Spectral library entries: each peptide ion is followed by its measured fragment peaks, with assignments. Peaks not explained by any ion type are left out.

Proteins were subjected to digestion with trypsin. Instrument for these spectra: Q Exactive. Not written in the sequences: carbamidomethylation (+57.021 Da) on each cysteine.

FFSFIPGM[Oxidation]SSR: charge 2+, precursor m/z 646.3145
175.119	82	y1
267.149	570	a2
295.144	285	b2
348.192	82	int(SFI)
364.165	421	b3-18
382.176	215	b3
511.234	79	b4-18
586.294	999	y6-64
650.292	877	y6
699.379	134	y7-64
763.375	117	y7
846.448	108	y8-64
910.443	74	y8
933.479	390	y9-64
997.478	232	y9
Posterior probability: 98%

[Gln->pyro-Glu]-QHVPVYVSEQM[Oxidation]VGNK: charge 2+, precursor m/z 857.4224
169.134	157	int(VP-28)
197.129	147	int(VP)
221.104	171	a2
249.099	999	b2
318.178	65	y3
320.173	105	a3
348.166	379	b3
360.193	127	int(PVY)
544.292	84	b5
707.343	61	b6
844.415	72	y8-64
908.417	148	y8
943.480	64	y9-64
1007.487	90	y9
1170.550	159	y10
1269.636	51	y11
1302.677	251	y12-64
1366.659	277	y12
Posterior probability: 99%

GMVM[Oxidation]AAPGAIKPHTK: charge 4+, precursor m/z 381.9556
155.081	659	int(PG)
161.074	895	a2
189.069	569	b2
191.084	72	int(M[Oxidation]A-28)
219.079	298	int(M[Oxidation]A)
226.118	614	int(APG)
235.119	264	int(PH)
241.640	50	y4^2
247.111	104	int(VM[Oxidation])
248.161	266	y2
288.138	73	b3
290.117	58	int(M[Oxidation]AA)
316.859	999	y9^3
362.230	47	y6^2
426.257	101	y8^2
474.785	188	y9^2
Posterior probability: 98%

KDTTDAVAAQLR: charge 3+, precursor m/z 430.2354
158.092	96	y1-17
175.119	356	y1
203.103	75	int(TT)
244.129	116	b2
271.177	101	y2-17
288.203	306	y2
399.238	64	y3-17
416.262	240	y3
487.300	517	y4
558.336	999	y5
614.275	97	b6-18
632.288	351	b6
657.404	83	y6
731.357	102	b7
Posterior probability: 99%